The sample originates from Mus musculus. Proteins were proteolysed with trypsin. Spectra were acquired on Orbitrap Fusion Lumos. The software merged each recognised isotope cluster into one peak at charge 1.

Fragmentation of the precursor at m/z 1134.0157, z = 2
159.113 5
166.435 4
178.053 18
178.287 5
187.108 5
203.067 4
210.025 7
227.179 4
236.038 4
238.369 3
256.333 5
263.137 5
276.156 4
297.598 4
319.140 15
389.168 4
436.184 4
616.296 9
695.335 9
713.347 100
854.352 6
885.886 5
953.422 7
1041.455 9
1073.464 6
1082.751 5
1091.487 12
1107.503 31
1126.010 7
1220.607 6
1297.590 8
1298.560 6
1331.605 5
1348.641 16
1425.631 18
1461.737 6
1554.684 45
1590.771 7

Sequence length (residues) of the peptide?
It has 20 residues.

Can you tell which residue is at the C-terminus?
Lysine (K)

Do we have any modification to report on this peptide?
Yes. Mods: carbamidomethylation on C6.

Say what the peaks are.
{"276.16": "y2", "616.30": "y5", "713.35": "y6", "1107.50": "y9", "1220.61": "y10", "1348.64": "y11", "1461.74": "y12", "187.11": "b2", "389.17": "b4", "1297.59": "b12", "1425.63": "b13", "1554.68": "b14", "695.34": "y6-H2O", "953.42": "y8-NH3", "1331.61": "y11-NH3", "159.11": "a2", "203.07": "int. SD"}

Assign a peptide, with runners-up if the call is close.
SVSDEC(cam)GALQIHQEPPNEEK - secure, 99%